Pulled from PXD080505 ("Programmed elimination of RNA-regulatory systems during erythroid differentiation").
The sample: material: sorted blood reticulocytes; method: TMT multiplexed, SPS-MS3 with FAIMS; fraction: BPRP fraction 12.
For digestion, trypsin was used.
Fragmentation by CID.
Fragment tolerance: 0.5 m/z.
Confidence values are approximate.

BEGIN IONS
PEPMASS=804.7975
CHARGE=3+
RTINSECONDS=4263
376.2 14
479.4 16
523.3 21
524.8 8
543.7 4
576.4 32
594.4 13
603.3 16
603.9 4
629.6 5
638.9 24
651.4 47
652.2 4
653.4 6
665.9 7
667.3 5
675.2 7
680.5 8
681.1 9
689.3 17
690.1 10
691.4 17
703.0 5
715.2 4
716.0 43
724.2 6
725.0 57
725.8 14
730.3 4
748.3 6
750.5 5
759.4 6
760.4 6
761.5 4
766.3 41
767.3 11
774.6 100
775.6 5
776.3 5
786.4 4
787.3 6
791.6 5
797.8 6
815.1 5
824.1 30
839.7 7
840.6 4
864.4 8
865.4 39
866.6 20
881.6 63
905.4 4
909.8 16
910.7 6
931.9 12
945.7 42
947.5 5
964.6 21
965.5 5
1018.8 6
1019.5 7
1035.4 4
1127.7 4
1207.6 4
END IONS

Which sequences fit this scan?
(+229.16)-K(+229.16)SAPDFTATAVVDGAFK(+229.16) [0.99]

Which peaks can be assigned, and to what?
376.2 = y1; 523.3 = y2; 594.4 = y3; 651.4 = y4; 766.3 = y5; 865.4 = y6; 964.6 = y7; 479.4 = b5²⁺; 603.3 = b7²⁺; 638.9 = b8²⁺; 689.3 = b9²⁺; 725.0 = b10²⁺; 774.6 = b11²⁺; 824.1 = b12²⁺; 881.6 = b13²⁺; 909.8 = b14²⁺; 945.7 = b15²⁺; 576.4 = y3-H2O; 947.5 = y7-NH3; 716.0 = b10-H2O²⁺; 652.2 = y4+i; 767.3 = y5+i; 866.6 = y6+i; 965.5 = y7+i

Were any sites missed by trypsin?
The number of missed sites is 1: after K1.

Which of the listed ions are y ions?
y1, y2, y3, y4, y5, y6 and y7.